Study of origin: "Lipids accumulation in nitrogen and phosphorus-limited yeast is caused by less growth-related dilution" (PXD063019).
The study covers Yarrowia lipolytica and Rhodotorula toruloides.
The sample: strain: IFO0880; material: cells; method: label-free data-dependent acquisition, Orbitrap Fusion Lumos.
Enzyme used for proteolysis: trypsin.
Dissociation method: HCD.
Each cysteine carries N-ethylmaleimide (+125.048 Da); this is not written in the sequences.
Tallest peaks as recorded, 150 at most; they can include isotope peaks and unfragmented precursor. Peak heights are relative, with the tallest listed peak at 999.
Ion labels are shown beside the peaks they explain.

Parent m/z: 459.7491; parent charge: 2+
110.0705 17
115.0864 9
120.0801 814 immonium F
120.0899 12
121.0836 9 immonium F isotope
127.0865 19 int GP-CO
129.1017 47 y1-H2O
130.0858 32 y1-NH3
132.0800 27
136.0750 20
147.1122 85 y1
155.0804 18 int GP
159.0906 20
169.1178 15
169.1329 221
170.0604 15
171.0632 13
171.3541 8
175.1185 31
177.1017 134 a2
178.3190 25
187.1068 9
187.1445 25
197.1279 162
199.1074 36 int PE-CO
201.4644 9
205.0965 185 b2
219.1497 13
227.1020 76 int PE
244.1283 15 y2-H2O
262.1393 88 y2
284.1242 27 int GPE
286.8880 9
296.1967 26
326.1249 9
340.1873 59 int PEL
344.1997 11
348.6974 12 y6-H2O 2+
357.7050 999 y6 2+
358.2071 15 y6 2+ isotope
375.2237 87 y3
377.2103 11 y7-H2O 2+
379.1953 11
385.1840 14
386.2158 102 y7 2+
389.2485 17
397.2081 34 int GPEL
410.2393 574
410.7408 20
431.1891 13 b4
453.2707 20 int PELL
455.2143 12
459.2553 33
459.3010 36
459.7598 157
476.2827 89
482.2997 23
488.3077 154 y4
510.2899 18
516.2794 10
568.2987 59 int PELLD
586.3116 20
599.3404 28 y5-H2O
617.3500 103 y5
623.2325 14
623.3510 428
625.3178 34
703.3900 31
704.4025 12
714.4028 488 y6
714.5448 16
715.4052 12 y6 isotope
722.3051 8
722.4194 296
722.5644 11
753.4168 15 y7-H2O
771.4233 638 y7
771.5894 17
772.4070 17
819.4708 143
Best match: FGPELLDK
Confidence: confident, 99%
Chemical formula: C43H67N9O13
Mass error: -2.4 ppm
Bond coverage: 7 of 7
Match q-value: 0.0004
Observed mass: 917.484 Da
Further peaks fit a co-eluting peptide: VPVFSTLR (2+, m/z 459.77): 175.1185 y1; 197.1279 b2; 296.1967 b3; 389.2485 y3; 476.2827 y4; 623.3510 y5; 722.4194 y6; 819.4708 y7